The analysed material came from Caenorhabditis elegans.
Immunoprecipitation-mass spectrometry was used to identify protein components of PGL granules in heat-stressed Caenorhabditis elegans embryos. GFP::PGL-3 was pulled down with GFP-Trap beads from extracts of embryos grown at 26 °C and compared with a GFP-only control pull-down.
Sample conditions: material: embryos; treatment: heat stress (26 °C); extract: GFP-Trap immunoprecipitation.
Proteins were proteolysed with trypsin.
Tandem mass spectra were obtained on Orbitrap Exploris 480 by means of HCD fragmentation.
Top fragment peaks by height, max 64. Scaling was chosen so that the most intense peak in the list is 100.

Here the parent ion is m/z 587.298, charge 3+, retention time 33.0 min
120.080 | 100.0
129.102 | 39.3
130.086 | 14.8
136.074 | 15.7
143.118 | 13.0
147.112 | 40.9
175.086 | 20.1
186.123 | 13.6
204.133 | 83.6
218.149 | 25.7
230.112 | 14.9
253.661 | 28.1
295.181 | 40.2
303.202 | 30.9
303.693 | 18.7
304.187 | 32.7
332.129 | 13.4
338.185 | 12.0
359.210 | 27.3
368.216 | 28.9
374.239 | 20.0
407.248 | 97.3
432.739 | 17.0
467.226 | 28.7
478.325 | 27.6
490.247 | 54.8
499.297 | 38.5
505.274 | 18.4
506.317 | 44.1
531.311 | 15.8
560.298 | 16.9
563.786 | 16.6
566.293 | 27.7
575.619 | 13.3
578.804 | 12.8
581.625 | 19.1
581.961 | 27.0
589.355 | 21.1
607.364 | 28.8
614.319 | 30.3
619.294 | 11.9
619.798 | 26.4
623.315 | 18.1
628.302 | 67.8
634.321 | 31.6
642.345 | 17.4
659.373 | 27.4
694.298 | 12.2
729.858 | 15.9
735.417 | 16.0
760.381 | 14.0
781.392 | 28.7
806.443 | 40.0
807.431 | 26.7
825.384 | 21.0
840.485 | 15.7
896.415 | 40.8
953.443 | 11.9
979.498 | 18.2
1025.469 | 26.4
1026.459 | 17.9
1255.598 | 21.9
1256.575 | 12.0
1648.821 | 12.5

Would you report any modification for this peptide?
No modifications to list.

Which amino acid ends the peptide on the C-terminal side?
It is lysine (K).

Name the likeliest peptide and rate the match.
RIHVTQEDFEMAVGK (confidence 0.99)

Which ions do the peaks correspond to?
m/z 120.080: Imm-F
m/z 129.102: y_1-H2O
m/z 130.086: y_1-NH3
m/z 147.112: y_1
m/z 186.123: y_2-H2O
m/z 204.133: y_2
m/z 230.112: internal TQ
m/z 253.661: b_4^2
m/z 295.181: b_5-H2O^2
m/z 303.202: y_3
m/z 304.187: b_5^2
m/z 359.210: b_6-H2O^2
m/z 368.216: b_6^2
m/z 374.239: y_4
m/z 407.248: b_3
m/z 432.739: b_7^2
m/z 478.325: a_4
m/z 490.247: b_8^2
m/z 505.274: y_5
m/z 506.317: b_4
m/z 563.786: b_9^2
m/z 581.625: precursor-NH3^3
m/z 581.961: precursor-NH3^3 M+1
m/z 589.355: b_5-H2O
m/z 607.364: b_5
m/z 619.294: b_10-H2O^2
m/z 619.798: b_10-NH3^2
m/z 628.302: b_10^2
m/z 634.321: y_6
m/z 735.417: b_6
m/z 781.392: y_7
m/z 896.415: y_8
m/z 979.498: b_8
m/z 1025.469: y_9
m/z 1255.598: b_10

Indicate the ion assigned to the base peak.
That's Imm-F at m/z 120.080, in other words the immonium ion of phenylalanine.